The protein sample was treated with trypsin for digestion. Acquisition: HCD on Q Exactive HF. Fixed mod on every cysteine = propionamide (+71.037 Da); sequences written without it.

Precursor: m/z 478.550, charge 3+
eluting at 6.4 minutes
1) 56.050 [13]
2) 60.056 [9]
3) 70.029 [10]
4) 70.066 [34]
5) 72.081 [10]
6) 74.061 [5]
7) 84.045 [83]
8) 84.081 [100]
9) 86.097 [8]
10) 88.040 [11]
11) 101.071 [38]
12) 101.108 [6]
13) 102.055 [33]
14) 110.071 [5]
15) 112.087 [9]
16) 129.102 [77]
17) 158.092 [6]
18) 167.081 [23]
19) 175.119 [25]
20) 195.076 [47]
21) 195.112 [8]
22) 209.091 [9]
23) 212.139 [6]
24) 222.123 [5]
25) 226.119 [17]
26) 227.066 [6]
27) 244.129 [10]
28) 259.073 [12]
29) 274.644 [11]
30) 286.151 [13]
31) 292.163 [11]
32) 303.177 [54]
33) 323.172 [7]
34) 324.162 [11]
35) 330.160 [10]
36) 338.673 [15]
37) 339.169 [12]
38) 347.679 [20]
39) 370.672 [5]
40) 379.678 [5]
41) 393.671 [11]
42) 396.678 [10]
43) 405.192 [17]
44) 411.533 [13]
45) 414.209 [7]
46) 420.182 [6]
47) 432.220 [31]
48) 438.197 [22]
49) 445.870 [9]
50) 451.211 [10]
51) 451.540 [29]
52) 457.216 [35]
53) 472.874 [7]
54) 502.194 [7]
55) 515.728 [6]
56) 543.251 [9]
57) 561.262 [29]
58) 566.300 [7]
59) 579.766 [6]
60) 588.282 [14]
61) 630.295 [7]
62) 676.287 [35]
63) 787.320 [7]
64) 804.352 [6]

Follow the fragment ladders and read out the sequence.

Charge 3+ and m/z 478.550 put the neutral mass of the precursor at 1432.628 Da.

y series, C-terminal residue first, counted from water plus a proton (19.018):
y1 175.119: +156.101 = R
y2 303.177: +128.058 = Q
y3 432.220: +129.043 = E
y4 561.262: +129.042 = E
y5 676.287: +115.025 = D
y6 804.352: +128.065 = Q
Last y -> MH+ (whole peptide): 629.28 = an unassigned stretch

Take a proton (1.007) as the start and read the b series from the N-terminus:
b2 259.073: +258.066 = a mass that would fit E + E
b4 502.194: +243.121 = a gap that fits D + K, or R + S (order open)
b5 630.295: +128.101 = K

These steps get as far as [gap 258.066][gap 243.121]KQDEEQR, leaving the gaps open.

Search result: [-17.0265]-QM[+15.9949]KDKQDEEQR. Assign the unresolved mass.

[-17.0265]-QM[+15.9949] weighs 258.067, for the gap of 258.066.
KD weighs 243.122, for the gap of 243.121.
Peptide mass: 1432.625 Da (calculated).

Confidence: 99%
Fragment assignments:
  84.081 imm(K-NH3)
  84.045 a1
  303.177 y2
  195.076 b2-CH4SO
  101.071 imm(Q)
  676.287 y5
  457.216 precursor-CH4SO 3+
  102.055 imm(E)
  432.220 y3
  561.262 y4
  175.119 y1
  438.197 b4-CH4SO
  588.282 y9 2+
  286.151 y2-NH3
  259.073 b2
  393.671 y6-H2O 2+
  88.040 imm(D)
  543.251 y4-H2O
  112.087 imm(R-NH3)
  472.874 precursor-NH3 3+
  323.172 b3-CH4SO
  414.209 y3-H2O
  630.295 b5
  502.194 b4
  787.320 y6-NH3
  515.728 y8-NH3 2+
  101.108 imm(K)
  804.352 y6
  158.092 y1-NH3
  579.766 y9-NH3 2+
  370.672 b6-H2O 2+
  379.678 b6 2+